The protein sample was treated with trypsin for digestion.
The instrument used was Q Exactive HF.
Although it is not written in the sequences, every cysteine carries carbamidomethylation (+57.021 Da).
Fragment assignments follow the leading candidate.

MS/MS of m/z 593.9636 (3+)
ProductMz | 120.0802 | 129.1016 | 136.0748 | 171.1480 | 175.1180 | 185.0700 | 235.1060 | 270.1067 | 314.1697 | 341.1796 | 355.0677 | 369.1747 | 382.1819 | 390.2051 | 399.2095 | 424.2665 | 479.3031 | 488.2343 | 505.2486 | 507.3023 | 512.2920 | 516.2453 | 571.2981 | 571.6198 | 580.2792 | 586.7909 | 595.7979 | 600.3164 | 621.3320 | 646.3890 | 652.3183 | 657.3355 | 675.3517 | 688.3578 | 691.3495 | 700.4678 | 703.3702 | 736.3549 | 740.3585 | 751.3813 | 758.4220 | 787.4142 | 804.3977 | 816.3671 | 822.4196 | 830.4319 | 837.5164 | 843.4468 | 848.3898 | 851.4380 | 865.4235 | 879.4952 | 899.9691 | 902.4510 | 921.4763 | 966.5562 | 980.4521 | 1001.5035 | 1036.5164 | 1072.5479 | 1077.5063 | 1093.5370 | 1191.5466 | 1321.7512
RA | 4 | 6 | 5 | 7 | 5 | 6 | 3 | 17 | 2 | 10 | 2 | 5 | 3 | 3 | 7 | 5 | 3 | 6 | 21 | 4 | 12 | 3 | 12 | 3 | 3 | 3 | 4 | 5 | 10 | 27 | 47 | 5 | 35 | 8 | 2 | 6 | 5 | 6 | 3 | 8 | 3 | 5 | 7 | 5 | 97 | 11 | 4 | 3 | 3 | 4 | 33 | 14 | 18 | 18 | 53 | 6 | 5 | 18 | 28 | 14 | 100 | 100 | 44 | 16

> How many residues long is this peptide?
15 residues long.

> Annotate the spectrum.
175.1180: y1; 505.2486: y4; 652.3183: y5; 751.3813: y6; 865.4235: y7; 980.4521: y8; 1077.5063: y9; 1191.5466: y10; 314.1697: b3; 703.3702: b6; 848.3898: y7-NH3; 171.1480: a2; 120.0802: immonium F

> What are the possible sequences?
VVDFKNPDNVFGCLR
Chance of being right: 0.99

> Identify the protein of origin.
Large ribosomal subunit protein bL25 beta domain-containing protein (PPAR00522_LOCUS485, A0A7S0UMH9, Polytomella parva), residues 160 to 174.

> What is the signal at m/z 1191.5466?
m/z 1191.5466 is identified as y10, representing the last 10 residues (NPDNVFGCLR), charge 1+.